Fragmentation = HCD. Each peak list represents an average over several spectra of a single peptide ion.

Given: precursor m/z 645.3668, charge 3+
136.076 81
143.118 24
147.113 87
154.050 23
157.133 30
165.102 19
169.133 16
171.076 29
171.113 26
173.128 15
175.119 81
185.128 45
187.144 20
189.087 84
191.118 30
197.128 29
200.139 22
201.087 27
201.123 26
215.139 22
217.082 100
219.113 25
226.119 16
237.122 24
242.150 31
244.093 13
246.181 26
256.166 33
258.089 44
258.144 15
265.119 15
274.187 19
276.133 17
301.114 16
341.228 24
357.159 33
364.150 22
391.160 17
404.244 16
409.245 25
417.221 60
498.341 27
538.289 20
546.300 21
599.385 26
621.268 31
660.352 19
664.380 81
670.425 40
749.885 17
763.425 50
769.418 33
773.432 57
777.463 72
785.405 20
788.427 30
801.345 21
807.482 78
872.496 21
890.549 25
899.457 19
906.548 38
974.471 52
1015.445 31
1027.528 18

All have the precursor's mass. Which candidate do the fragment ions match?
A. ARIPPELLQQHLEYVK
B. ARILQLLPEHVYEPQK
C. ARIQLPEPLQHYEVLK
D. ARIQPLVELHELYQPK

Final answer: A, ARIPPELLQQHLEYVK. b and y ions matched in the spectrum: 10 for A, 4 for B, 4 for C and 4 for D.

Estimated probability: 99%
Fragment annotation:
- 136.076: Y immonium
- 147.113: y1
- 246.181: y2
- 341.228: b3
- 409.245: y3
- 538.289: y4
- 664.380: b6
- 763.425: b13++
- 777.463: b7
- 788.427: y6
- 890.549: b8
- 899.457: y7-NH3
- 1027.528: y8-NH3